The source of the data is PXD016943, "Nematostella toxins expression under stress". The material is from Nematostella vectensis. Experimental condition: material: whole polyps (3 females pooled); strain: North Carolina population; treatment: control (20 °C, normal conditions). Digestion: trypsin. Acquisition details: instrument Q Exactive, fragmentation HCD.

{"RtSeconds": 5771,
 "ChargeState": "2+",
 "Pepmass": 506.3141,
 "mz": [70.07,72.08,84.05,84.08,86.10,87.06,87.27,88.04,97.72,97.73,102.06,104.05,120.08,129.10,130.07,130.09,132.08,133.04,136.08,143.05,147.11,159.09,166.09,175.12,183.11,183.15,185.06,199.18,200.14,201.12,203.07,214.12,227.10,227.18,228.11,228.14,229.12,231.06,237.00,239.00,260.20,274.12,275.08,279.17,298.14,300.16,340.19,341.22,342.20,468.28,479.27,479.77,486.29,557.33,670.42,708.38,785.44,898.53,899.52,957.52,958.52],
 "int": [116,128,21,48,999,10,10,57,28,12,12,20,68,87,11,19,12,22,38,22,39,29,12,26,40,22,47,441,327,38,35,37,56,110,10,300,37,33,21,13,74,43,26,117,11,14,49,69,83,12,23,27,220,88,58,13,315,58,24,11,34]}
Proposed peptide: LLDLAPELK
Certainty: 99%
Chemical formula: C47H82N10O14 | Monoisotopic mass: 1010.6012 Da | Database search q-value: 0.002 | Protein match: Thiopurine S-methyltransferase (NEMVEDRAFT_v1g83542, A7RJ34) | Neutral mass: 1010.614 Da | Order not shown by the fragments: P6-E7
Matched peaks: 70.07 [imm. P], 84.05 [imm. E-H2O], 84.08 [imm. K-NH3], 86.10 [imm. L/I], 88.04 [imm. D], 102.06 [imm. E], 129.10 [y1-H2O+], 130.09 [y1-NH3+], 147.11 [y1+], 199.18 [a2+], 201.12 [int LD-CO], 227.10 [int PE], 227.18 [b2+], 229.12 [int LD], 260.20 [y2+], 279.17 [y5++], 298.14 [int APE], 300.16 [int DLA], 340.19 [int PEL], 342.20 [b3+], 468.28 [y4-H2O+], 486.29 [y4+], 557.33 [y5+], 670.42 [y6+], 785.44 [y7+], 898.53 [y8+]